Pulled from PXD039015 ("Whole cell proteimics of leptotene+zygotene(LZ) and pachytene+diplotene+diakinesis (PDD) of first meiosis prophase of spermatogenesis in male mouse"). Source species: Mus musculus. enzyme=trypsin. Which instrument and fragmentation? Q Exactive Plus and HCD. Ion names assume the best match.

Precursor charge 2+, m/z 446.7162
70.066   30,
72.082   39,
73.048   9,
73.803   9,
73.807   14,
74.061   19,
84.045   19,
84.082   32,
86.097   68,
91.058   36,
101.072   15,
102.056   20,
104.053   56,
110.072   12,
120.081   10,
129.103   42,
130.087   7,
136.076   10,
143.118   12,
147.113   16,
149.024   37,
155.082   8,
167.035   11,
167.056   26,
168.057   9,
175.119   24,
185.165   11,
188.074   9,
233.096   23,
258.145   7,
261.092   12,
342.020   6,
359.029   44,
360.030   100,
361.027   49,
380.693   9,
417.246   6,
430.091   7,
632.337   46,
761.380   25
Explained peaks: 84.045 immonium E-H2O, 86.097 immonium L/I, 101.072 immonium Q, 102.056 immonium E, 104.053 immonium M, 175.119 y1, 233.096 a2, 261.092 b2, 417.246 y3, 632.337 y5, 761.380 y6
Sequences that fit:
1. MESQLER [firm]
Mods: none; Error: +6.5 ppm; Share of listed intensity explained: 33%; Cleavages seen: 4 of 6; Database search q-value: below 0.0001; Protein match: Structural maintenance of chromosomes protein 4 (Smc4, Q8CG47); Taxon: Mus musculus; Order not shown by the fragments: S3-Q4, L5-E6